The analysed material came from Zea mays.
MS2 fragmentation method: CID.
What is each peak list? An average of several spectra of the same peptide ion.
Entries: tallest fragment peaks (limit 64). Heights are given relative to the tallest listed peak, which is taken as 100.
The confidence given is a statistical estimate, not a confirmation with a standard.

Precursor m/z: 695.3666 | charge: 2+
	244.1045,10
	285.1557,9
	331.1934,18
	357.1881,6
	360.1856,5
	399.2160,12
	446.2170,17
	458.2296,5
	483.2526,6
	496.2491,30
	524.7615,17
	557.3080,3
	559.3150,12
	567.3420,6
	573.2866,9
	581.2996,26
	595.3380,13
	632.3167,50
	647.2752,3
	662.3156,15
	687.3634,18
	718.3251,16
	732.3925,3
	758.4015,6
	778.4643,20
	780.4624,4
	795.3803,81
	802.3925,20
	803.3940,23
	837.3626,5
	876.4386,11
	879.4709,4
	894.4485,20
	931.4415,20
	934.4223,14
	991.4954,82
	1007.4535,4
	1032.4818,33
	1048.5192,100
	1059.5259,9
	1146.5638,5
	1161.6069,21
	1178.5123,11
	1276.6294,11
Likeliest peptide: IDIGPVYSVDPSK, high
Modifications: none; Chemical formula: C63H100N14O21; Share of listed intensity explained: 66%; Residues whose order the peaks leave open: S8-V9, P11-K13
Matched peaks:
ion	m/z
y3	331.1934
internal-PVY	360.1856
b4	399.2160
y4	446.2170
y9²⁺	496.2491
y10²⁺	524.7615
a6	567.3420
y11²⁺	581.2996
b6	595.3380
y6	632.3167
b7	758.4015
y7	795.3803
y8-H2O	876.4386
y8	894.4485
y9	991.4954
y10	1048.5192
b10	1059.5259
y11	1161.6069
y12	1276.6294